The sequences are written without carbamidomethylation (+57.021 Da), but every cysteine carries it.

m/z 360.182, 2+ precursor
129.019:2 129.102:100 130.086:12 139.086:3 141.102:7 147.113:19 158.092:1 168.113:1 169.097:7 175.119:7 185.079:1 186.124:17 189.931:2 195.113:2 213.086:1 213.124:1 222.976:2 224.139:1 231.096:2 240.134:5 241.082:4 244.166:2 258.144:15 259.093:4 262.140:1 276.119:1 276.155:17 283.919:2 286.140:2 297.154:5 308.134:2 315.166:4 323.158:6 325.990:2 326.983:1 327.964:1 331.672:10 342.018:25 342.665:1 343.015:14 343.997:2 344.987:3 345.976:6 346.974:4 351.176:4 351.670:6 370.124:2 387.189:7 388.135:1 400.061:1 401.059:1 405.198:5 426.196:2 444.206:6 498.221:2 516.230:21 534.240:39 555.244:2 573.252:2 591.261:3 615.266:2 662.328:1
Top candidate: GISDAEK
Certainty: 30%
Runners-up: LSGGEEK [10%]
Different peptides fit this precursor.
Measured neutral mass: 718.349 Da
Marked peaks (top candidate): 129.10 = y1-H2O | 130.09 = y1-NH3 | 147.11 = y1 | 240.13 = b3-H2O | 258.14 = b3 | 276.16 = y2 | 323.16 = y6-NH3++ | 331.67 = y6++ | 351.18 = precursor-H2O++ | 351.67 = precursor-NH3++ | 387.19 = internal ISDA | 426.20 = b5-H2O | 444.21 = b5 | 555.24 = b6-H2O | 573.25 = b6 | 662.33 = y6

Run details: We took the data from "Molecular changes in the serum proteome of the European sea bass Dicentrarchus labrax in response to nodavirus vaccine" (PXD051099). The specimen is from Dicentrarchus labrax. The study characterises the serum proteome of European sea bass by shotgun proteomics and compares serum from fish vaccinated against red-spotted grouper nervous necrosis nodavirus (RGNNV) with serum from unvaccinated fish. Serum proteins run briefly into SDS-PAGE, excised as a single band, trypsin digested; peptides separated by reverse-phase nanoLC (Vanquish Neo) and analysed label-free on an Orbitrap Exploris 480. Experimental condition: material: blood serum. Protease for the digest: trypsin. Acquisition instrument: Orbitrap Exploris 480.